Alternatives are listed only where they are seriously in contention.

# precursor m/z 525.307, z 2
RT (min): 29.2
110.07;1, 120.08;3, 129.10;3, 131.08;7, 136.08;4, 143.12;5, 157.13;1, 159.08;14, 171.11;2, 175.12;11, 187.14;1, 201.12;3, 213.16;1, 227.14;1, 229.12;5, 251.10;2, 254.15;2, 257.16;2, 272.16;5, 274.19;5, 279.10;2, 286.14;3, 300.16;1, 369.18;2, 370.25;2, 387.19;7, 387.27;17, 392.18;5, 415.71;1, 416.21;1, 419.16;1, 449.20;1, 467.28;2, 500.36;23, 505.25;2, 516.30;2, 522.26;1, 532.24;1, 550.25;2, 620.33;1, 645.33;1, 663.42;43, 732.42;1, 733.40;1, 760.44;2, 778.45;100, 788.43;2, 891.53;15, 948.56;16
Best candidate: TGIDYIIVR (confidence 99%)
PTMs: none; Bonds covered: 8 of 8; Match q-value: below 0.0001; Observed mass: 1048.599 Da
Annotation:
mz,ion
778.45,y6
663.42,y5
500.36,y4
387.27,y3
948.56,y8
891.53,y7
159.08,b2
175.12,y1
387.19,b4
131.08,a2
392.18,IDY internal
143.12,GI-CO internal
272.16,b3
274.19,y2
229.12,ID internal
136.08,imm. Y
286.14,GID internal
201.12,ID-CO internal
516.30,precursor-H2O(2+)
171.11,GI internal
370.25,y3-NH3
550.25,b5
254.15,b3-H2O
251.10,DY-CO internal
369.18,b4-H2O
760.44,y6-H2O
257.16,y2-NH3
279.10,DY internal
522.26,a5
449.20,GIDY internal
645.33,b6-H2O
213.16,IV internal

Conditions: Species listed for the study: Nitratidesulfovibrio vulgaris str. Hildenborough and Methanococcus maripaludis S2. Conditions of this sample: material: whole cells; medium: CCMA medium, anaerobic, 37 °C; time: stationary phase. Digestion protease: trypsin. Setup: Orbitrap Exploris 480, HCD.